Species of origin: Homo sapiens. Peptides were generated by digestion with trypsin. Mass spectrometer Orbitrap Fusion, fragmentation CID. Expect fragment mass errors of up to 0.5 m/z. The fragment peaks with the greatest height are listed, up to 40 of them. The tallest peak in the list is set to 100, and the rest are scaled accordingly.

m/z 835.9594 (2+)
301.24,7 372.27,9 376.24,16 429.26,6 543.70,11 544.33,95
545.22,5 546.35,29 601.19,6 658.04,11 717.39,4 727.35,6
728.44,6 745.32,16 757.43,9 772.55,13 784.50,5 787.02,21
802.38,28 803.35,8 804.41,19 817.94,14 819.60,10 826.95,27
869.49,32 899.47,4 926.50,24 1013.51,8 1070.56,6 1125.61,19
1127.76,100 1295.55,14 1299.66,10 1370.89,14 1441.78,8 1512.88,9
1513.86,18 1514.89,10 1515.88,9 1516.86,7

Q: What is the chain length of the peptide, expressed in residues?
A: Residue count: 13.

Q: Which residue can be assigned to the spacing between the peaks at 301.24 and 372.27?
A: The distance between the peaks is 71.03, which fits the residue mass of alanine (A), 71.04.

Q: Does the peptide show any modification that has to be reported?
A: Yes, a TMT 6/10/11-plex tag on the N-terminus, acetylation on K12 and a TMT 6/10/11-plex tag on K13.

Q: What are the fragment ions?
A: {"376.24": "y1 +K(tmt)", "546.35": "y2 +K(ac)", "772.55": "y4 +PE", "869.49": "y5 +P", "926.50": "y6 +G", "1013.51": "y7 +S", "1070.56": "y8 +G", "1127.76": "y9 +G", "1299.66": "y11 +GD", "1370.89": "y12 +A", "301.24": "b1 +(tmt)-A", "372.27": "b2 +A", "429.26": "b3 +G", "544.33": "b4 +D", "601.19": "b5 +G", "745.32": "b7 +GS", "802.38": "b8 +G", "899.47": "b9 +P", "1125.61": "b11 +PE", "1295.55": "b12 +K(ac)", "727.35": "b7-H2O", "784.50": "b8-H2O", "717.39": "a7", "826.95": "precursor-H2O++", "545.22": "b4 13C", "803.35": "b8 13C"}

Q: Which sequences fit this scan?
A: (tmt)-AAGDGGSGPPEK(ac)K(tmt)
Assignment confidence: confident

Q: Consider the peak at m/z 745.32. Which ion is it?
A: The signal at m/z 745.32 is annotated b7: the first 7 residues (AAGDGGS), charge 1+.

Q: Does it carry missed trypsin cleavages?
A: Zero.

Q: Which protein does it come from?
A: E3 ubiquitin-protein ligase BRE1B (RNF40, O75150), residues 9 to 21.